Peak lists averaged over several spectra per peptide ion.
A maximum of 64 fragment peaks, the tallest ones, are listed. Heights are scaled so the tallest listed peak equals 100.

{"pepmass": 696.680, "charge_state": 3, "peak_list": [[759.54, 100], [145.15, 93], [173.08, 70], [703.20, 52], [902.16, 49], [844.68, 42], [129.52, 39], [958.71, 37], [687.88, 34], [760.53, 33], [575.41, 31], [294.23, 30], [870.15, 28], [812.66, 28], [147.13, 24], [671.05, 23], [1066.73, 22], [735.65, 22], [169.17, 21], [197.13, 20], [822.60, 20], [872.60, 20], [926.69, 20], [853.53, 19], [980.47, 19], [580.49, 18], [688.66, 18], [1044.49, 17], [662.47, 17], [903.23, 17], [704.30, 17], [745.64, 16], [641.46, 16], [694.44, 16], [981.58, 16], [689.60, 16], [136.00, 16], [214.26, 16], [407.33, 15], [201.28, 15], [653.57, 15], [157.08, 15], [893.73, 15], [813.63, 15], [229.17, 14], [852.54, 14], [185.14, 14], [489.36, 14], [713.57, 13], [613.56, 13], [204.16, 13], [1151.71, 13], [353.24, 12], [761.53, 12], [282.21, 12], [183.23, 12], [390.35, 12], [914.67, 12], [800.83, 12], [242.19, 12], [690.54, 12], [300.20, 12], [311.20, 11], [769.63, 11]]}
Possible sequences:
* TALDSMM[+15.9949]QQGHLPSPALFK [80%]
* TALDSM[+15.9949]MQQGHLPSPALFK [20%]
Too few site-determining ions to place the modification firmly.
Matched peaks, assuming the first:
145.15 a(2)
147.13 y(1)
173.08 b(2)
204.16 y(3)++
294.23 y(2)
407.33 y(3)
575.41 y(5)
662.47 y(6)
735.65 y(13)++
759.54 y(7)
760.53 y(7) isotope
800.83 y(14)++
844.68 y(15)++
872.60 y(8)
902.16 y(16)++
958.71 y(17)++
1066.73 y(10)

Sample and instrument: The sample derives from Zea mays. How were the ions fragmented? By HCD. Fragment tolerance: 0.5 m/z.